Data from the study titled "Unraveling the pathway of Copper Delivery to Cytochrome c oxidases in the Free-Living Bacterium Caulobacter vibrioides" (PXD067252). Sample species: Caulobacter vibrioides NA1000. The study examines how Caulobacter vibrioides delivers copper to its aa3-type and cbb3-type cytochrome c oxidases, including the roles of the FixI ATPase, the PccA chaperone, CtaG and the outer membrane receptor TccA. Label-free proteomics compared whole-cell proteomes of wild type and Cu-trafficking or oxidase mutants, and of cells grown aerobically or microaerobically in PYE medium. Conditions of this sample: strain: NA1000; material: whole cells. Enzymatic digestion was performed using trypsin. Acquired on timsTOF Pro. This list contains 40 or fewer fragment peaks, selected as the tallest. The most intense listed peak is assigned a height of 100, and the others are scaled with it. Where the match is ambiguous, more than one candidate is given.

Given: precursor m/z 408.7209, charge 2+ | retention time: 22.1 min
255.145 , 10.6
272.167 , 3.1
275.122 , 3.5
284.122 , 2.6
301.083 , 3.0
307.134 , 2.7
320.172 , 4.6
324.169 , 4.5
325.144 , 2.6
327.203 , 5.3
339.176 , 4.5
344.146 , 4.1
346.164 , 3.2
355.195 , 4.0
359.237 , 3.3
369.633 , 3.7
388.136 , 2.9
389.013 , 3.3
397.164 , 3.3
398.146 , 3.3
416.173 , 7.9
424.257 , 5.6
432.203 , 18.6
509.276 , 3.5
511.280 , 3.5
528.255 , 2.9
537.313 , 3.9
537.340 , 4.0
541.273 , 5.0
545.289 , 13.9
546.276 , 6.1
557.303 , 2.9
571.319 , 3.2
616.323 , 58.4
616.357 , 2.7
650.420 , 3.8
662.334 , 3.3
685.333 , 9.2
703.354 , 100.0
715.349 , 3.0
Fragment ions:
- y2-17, 255.145
- y2, 272.167
- y3, 432.203
- y4-17, 528.255
- y4, 545.289
- y5, 616.323
- y6, 703.354
Match: LSALC(cam)PR
Assignment confidence: confident
Modified residues: carbamidomethylation on C5
Chemical formula: C34H61N11O10S
Theoretical neutral mass: 815.4324 Da
Precursor error: -6.3 ppm
Share of listed intensity explained: 61%
Cleavages seen: 5 of 6
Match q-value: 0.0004
From protein: Bifunctional protein PutA (putA, A0A0H3C5Q1)
Species: Caulobacter vibrioides
Observed mass: 815.427 Da
Order taken from the database: P6-R7